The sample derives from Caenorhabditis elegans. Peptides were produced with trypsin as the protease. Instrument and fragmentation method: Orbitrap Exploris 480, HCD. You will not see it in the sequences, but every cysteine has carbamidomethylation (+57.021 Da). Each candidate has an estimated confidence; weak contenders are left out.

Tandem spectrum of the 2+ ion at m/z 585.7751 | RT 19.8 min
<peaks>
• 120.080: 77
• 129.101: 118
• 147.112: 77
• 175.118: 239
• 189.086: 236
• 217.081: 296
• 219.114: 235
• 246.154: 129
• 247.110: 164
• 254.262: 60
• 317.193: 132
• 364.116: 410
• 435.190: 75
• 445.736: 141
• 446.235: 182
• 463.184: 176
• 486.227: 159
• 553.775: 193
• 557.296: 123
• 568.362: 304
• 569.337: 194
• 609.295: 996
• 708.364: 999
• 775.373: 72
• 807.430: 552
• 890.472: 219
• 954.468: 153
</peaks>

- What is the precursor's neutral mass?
  From (m/z − 1.00728) × 2 we get 1169.536 Da.

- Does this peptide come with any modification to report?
  Yes; oxidation on M3.

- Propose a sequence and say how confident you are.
  SEM(+15.99)VVYEAAR
Chance of being right: 99%
Other contenders: -

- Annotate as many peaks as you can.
  175.118: y1+, 189.086: a2+, 217.081: b2+, 219.114: internal-M(+15.99)V-CO, 246.154: y2+, 247.110: internal-M(+15.99)V, 317.193: y3+, 364.116: b3+, 435.190: a4+, 446.235: y4+, 463.184: b4+, 553.775: prec-CH4SO++, 609.295: y5+, 708.364: y6+, 807.430: y7+, 890.472: y8-CH4SO+, 954.468: y8+

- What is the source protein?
  Probable coatomer subunit gamma (copg-1, Q22498), residues 258 to 267.

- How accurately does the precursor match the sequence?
  Theoretical m/z 585.7766; mass error -2.6 ppm.

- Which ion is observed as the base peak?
  The annotation at m/z 708.364 is y6+, which stands for the last 6 residues (VYEAAR), charge 1+.

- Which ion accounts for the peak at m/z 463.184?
  Peak at m/z 463.184, assigned b4+: the first 4 residues (SEMV), charge 1+.